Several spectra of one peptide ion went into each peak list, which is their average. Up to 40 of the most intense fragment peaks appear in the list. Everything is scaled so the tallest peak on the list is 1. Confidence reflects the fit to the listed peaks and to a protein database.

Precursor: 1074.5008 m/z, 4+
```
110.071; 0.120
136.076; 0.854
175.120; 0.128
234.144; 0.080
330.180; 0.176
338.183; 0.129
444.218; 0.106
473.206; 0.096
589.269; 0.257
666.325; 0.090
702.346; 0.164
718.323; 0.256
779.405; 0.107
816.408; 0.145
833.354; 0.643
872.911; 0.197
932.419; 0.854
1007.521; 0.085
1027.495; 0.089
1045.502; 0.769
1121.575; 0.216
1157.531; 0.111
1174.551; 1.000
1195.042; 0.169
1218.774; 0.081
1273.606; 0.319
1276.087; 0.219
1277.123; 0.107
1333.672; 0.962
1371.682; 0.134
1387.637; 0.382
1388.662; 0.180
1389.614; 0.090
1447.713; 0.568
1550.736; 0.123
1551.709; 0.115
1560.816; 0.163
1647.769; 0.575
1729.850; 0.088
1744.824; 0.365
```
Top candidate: SAIGFDRLFNHLENNQSQSN(deam)GGYPPYNVELVDENHYR [weak]; SAIGFDRLFNHLENN(deam)QSQSNGGYPPYNVELVDENHYR [very weak]; SAIGFDRLFNHLEN(deam)NQSQSNGGYPPYNVELVDENHYR [very weak]
Too few site-determining ions to place the modification firmly.
Species: Escherichia coli
Matched peaks, assuming the first:
```
110.071; 0.120 = imm(H)
136.076; 0.854 = imm(Y)
175.120; 0.128 = y1
234.144; 0.080 = ?
330.180; 0.176 = ?
338.183; 0.129 = y2
444.218; 0.106 = ?
473.206; 0.096 = ?
589.269; 0.257 = y4
666.325; 0.090 = ?
702.346; 0.164 = ?
718.323; 0.256 = y5
779.405; 0.107 = ?
816.408; 0.145 = ?
833.354; 0.643 = y6
872.911; 0.197 = y14++
932.419; 0.854 = y7
1007.521; 0.085 = b9
1027.495; 0.089 = y8-H2O
1045.502; 0.769 = y8
1121.575; 0.216 = b10
1157.531; 0.111 = y9-NH3
1174.551; 1.000 = y9
1195.042; 0.169 = ?
1218.774; 0.081 = ?
1273.606; 0.319 = y10
1276.087; 0.219 = b23++
1277.123; 0.107 = ?
1333.672; 0.962 = ?
1371.682; 0.134 = b12
1387.637; 0.382 = y11
1388.662; 0.180 = y11 isotope
1389.614; 0.090 = y24-NH3++
1447.713; 0.568 = ?
1550.736; 0.123 = y12
1551.709; 0.115 = ?
1560.816; 0.163 = ?
1647.769; 0.575 = y13
1729.850; 0.088 = ?
1744.824; 0.365 = y14
```

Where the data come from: The biological material was derived from Escherichia coli. Fragmentation used: HCD.